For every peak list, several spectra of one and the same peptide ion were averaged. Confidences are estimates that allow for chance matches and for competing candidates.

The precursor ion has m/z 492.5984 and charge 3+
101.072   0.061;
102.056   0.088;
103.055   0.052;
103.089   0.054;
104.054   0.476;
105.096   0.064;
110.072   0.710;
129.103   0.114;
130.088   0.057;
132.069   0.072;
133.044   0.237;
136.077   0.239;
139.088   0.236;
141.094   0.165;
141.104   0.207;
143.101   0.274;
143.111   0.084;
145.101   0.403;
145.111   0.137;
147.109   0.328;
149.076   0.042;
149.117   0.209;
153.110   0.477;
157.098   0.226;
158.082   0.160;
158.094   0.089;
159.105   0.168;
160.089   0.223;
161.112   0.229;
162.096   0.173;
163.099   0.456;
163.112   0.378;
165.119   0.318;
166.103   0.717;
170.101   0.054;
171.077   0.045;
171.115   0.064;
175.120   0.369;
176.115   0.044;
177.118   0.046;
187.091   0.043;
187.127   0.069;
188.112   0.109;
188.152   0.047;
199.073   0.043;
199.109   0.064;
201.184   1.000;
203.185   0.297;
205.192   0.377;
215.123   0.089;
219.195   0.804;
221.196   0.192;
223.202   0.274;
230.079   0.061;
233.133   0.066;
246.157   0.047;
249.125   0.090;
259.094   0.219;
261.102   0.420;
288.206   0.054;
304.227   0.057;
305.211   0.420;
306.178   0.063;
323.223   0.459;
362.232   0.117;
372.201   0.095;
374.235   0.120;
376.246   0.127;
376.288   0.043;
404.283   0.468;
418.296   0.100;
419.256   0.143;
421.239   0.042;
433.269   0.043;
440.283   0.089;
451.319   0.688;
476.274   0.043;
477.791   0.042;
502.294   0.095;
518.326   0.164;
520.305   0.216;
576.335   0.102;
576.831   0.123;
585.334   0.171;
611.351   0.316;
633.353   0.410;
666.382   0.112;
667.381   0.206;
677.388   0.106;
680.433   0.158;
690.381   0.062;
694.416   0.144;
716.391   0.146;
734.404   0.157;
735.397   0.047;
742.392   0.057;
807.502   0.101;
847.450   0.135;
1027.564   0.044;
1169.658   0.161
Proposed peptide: [+304.2054]-VNDTMC[+57.0215]K[+304.2054] [high, 99%]
PTMs: an iTRAQ 8-plex tag on the N-terminus, carbamidomethylation on C6 and an iTRAQ 8-plex tag on K7 | Monoisotopic mass: 1474.7733 Da | Cleavages seen: 6 of 6 | Protein match: PTS system N-acetylglucosamine-specific EIICBA component (nagE, P09323) | Organism: Escherichia coli | Residues the ladder does not order: none
Fragment ions: {"104.05": "imm. M", "133.04": "imm. C(cam)", "305.21": "tag ion", "306.18": "y2^2", "376.29": "a1", "404.28": "b1", "451.32": "y1", "518.33": "b2", "611.35": "y2", "633.35": "b3", "716.39": "b4-18", "734.40": "b4", "735.40": "b4 isotope", "742.39": "y3"}

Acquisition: The sample material stems from Escherichia coli. Precursors were fragmented using HCD.